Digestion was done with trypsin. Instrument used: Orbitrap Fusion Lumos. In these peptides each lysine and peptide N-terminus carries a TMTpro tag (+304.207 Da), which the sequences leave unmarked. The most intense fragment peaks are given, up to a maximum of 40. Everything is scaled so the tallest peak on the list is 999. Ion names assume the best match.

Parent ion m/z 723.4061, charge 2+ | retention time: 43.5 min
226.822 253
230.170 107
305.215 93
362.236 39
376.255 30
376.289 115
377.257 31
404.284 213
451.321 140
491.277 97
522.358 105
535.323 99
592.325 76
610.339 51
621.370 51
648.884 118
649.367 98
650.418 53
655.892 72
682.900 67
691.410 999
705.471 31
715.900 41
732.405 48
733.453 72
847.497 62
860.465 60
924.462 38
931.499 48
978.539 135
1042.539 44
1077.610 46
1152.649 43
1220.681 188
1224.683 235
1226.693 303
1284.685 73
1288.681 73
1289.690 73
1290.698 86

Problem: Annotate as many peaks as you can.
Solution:
mz,ion
451.321,y1+ +K
522.358,y2+ +A
650.418,y3+ +Q
1042.539,y6+ +MNM[Oxidation]
404.284,b1+ +V
535.323,b2+ +M
649.367,b3+ +N
924.462,b5+ +M[Oxidation]Q
733.453,y4-CH4SO+
847.497,y5-CH4SO+
978.539,y6-CH4SO+
732.405,b4-CH4SO+
860.465,b5-CH4SO+
931.499,b6-CH4SO+
376.289,a1+
621.370,a3+
691.410,prec-CH4SO++
305.215,whole tag

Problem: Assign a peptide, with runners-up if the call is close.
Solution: VMNM[Oxidation]QAK [secure]